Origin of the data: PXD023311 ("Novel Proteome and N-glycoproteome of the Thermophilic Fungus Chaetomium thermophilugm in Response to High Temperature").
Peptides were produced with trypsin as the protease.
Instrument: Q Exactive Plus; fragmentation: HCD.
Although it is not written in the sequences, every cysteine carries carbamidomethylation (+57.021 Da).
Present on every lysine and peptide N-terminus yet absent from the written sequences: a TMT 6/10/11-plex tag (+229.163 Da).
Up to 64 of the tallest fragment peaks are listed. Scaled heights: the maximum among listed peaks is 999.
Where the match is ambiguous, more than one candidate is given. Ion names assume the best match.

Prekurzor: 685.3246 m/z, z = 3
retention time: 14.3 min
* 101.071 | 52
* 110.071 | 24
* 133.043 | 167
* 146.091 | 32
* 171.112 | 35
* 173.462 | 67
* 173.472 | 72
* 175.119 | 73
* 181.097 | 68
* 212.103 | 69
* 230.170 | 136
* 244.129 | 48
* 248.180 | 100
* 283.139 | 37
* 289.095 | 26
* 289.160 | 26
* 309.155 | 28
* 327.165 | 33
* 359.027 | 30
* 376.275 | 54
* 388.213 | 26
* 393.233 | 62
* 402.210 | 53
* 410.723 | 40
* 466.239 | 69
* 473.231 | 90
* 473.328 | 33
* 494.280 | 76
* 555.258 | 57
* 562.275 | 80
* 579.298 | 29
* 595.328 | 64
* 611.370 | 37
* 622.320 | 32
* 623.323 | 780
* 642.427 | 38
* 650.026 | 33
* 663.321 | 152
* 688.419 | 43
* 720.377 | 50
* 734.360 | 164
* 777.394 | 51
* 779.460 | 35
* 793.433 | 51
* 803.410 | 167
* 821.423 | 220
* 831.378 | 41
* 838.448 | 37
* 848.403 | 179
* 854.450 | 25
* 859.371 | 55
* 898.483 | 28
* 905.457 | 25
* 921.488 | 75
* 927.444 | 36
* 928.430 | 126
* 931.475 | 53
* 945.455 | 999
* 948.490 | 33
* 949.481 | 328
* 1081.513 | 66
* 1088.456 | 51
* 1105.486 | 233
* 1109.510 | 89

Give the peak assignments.
y1 +R	175.119
y2 +N	289.160
y4 +CL	562.275
y5 +T	663.321
y6 +A	734.360
y7 +N	848.403
y8 +P	945.455
y8(2+)	473.231
y9 +C	1105.486
y14(2+)	831.378
b1 +Y	393.233
b2 +T	494.280
b3 +E	623.323
b4 +P	720.377
b5 +T	821.423
b6 +Q	949.481
b7 +C	1109.510
y8-H2O	927.444
y8-NH3	928.430
y9-NH3	1088.456
b5-H2O	803.410
b6-H2O	931.475
a3	595.328
a5	793.433
a6	921.488
a7	1081.513
internal PN	212.103
internal PNA	283.139
internal QC	289.095
internal PTQ-H2O	309.155
internal PTQ	327.165
immonium Q	101.071
immonium C(cam)	133.043
tag ion	230.170

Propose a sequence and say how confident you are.
YTEPTQCPNATCLNR
Confidence in the match: confident

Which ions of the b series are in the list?
b1, b2, b3, b4, b5, b6 and b7.

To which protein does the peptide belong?
DNA replication licensing factor MCM6 (CTHT_0039220, G0S3X5, Chaetomium thermophilum), residues 295 to 309.